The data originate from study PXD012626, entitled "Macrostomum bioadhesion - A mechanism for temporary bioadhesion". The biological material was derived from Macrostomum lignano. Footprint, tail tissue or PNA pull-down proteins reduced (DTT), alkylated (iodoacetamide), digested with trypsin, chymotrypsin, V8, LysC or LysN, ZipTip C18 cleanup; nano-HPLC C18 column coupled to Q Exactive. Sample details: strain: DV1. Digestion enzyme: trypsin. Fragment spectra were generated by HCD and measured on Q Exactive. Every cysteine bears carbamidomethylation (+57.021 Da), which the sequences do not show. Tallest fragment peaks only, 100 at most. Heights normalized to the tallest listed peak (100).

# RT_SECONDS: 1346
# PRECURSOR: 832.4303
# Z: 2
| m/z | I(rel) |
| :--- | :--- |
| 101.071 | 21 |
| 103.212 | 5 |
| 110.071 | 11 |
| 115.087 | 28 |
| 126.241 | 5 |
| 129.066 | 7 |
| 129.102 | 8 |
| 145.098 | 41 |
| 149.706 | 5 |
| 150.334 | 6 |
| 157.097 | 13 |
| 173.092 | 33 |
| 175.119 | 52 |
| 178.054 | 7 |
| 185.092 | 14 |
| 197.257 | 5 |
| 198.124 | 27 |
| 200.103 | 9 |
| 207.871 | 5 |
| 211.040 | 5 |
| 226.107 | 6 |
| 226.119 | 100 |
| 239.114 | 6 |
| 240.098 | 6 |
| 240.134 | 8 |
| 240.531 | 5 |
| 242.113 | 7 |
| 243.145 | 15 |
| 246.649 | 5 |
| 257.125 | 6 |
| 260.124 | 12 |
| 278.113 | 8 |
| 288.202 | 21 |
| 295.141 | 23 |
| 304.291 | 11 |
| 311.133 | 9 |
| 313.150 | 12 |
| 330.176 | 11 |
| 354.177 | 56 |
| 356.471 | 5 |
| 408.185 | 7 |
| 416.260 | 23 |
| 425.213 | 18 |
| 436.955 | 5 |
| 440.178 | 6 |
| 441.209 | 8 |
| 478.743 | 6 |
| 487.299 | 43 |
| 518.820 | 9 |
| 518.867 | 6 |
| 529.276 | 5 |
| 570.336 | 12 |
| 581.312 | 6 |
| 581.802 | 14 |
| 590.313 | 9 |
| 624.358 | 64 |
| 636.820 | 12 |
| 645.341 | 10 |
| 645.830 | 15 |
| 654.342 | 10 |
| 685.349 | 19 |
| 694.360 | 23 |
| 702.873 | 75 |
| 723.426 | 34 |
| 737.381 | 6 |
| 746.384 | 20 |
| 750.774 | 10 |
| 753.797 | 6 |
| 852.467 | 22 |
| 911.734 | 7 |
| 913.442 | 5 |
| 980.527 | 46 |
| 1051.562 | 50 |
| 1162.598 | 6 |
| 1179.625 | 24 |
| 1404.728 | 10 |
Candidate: TASPQQAQEVHAQLR
Conf.: very strong
Mods: none
Theoretical neutral mass: 1662.8438 Da
Explained intensity: 77%
Bonds covered: 13 of 14
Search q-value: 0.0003
Neutral mass: 1662.846 Da
Residues the ladder does not order: T1-A2
Peak labels:
101.071 imm(Q)
110.071 imm(H)
145.098 a2
157.097 int SP-CO
173.092 b2
175.119 y1
185.092 int SP
198.124 int PQ-CO
200.103 int QA
226.119 int PQ
242.113 b3-H2O
257.125 int QQ
260.124 b3
288.202 y2
295.141 int SPQ-H2O
313.150 int SPQ
354.177 int PQQ
416.260 y3
425.213 int PQQA
441.209 int SPQQ
487.299 y4
581.312 y10-H2O 2+
581.802 y10-NH3 2+
590.313 y10 2+
624.358 y5
645.341 y11-H2O 2+
645.830 y11-NH3 2+
654.342 y11 2+
694.360 y12-NH3 2+
702.873 y12 2+
723.426 y6
737.381 y13-H2O 2+
746.384 y13 2+
852.467 y7
980.527 y8
1051.562 y9
1162.598 y10-NH3
1179.625 y10
1404.728 y12